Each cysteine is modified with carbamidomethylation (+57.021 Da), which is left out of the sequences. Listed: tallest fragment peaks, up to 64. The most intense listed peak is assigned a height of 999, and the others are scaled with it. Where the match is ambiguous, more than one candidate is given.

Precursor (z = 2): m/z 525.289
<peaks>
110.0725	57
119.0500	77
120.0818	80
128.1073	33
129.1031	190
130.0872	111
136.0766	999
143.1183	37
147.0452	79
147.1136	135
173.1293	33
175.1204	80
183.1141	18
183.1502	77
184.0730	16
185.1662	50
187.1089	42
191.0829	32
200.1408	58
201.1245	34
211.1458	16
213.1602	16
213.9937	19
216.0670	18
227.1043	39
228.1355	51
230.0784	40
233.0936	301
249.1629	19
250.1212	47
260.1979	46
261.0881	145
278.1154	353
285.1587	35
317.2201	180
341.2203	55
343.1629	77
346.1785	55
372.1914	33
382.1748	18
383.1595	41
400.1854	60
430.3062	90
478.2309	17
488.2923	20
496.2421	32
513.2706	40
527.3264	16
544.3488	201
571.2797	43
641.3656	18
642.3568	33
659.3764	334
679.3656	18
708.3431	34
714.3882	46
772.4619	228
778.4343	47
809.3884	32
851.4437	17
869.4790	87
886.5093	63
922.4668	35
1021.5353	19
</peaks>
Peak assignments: 129.1031 y1-H2O+, 130.0872 y1-NH3+, 136.0766 imm(Y), 147.1136 y1+, 200.1408 internal NI-CO, 228.1355 internal NI, 230.0784 internal N(deam)N, 250.1212 a2+, 260.1979 y2+, 261.0881 b2-NH3+, 278.1154 b2+, 285.1587 internal NIG, 317.2201 y3+, 343.1629 internal NIN(deam), 400.1854 internal N(deam)NIG, 430.3062 y4+, 527.3264 y5-NH3+, 544.3488 y5+, 659.3764 y6+, 772.4619 y7+, 869.4790 y8-NH3+, 886.5093 y8+
Putative IDs:
* YNIN(deam)NIGIK [0.98]
Mods: deamidation on N4 | Formula: C47H76N12O15 | Monoisotopic mass: 1048.5553 Da | Share of listed intensity explained: 66% | Backbone bonds with an ion: 8 of 8 | From protein: Spartin (SPART, Q8N0X7) | Position in protein: 602-610 | Precursor neutral mass: 1048.563 Da

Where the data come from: The sample analysed here came from Homo sapiens. Fragmentation type: HCD.